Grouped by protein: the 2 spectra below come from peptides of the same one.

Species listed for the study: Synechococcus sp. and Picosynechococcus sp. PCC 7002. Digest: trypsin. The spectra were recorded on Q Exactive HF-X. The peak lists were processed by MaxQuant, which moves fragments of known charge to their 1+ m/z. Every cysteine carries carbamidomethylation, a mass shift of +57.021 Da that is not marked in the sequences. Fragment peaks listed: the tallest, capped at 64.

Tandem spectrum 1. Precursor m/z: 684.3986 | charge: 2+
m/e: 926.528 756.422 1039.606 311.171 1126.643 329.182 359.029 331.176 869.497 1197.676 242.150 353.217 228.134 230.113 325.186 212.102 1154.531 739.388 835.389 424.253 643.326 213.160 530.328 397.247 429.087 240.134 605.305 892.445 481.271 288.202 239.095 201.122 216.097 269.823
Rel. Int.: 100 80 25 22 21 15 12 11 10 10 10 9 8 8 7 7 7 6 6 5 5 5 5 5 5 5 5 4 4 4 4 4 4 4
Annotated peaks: 288.202 (y2+ +IR) | 530.328 (y4+ +EI) | 756.422 (y6+ +PE) | 869.497 (y7+ +L) | 926.528 (y8+ +G) | 1039.606 (y9+ +I) | 1126.643 (y10+ +S) | 1197.676 (y11+ +A) | 242.150 (b3+ +VAA) | 329.182 (b4+ +S) | 739.388 (y6-NH3+) | 311.171 (b4-H2O+) | 424.253 (b5-H2O+) | 481.271 (b6-H2O+) | 201.122 (int. SI) | 212.102 (int. AAS-H2O) | 230.113 (int. AAS)
Putative peptide: VAASIGLPEEIIR
Chance of being right: 99%

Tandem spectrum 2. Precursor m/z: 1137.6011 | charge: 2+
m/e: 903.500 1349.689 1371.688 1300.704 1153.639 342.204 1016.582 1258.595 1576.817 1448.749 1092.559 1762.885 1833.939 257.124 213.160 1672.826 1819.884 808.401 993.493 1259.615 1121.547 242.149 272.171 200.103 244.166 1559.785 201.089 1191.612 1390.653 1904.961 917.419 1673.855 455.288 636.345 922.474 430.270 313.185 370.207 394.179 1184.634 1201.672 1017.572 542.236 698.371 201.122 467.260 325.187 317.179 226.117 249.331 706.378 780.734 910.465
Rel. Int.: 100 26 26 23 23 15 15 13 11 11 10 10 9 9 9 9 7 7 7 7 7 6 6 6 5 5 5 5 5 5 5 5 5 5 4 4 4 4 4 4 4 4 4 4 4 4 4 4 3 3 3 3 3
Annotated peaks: 636.345 (y5+) | 903.500 (y8+ +PVA) | 1016.582 (y9+ +I) | 1153.639 (y10+ +H) | 1300.704 (y11+ +F) | 1672.826 (y14+ +DEQ) | 1819.884 (y15+ +F) | 910.465 (y15++) | 213.160 (b2+ +LV) | 342.204 (b3+ +E) | 455.288 (b4+ +I) | 1121.547 (b9+) | 1258.595 (b10+ +H) | 1371.688 (b11+ +I) | 706.378 (y12-NH3++) | 542.236 (int. EQFH)
Putative peptide: LVEIFDEQFHIPVAYINAR
Chance of being right: 99%

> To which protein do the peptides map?
GMP synthase [glutamine-hydrolyzing] (guaA, B1XLR5, Picosynechococcus sp.).

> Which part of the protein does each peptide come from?
LVEIFDEQFHIPVAYINAR (282-300), VAASIGLPEEIIR (402-414).

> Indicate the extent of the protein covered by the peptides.
Residues covered: 32; residues in the protein: 540; coverage: 6%.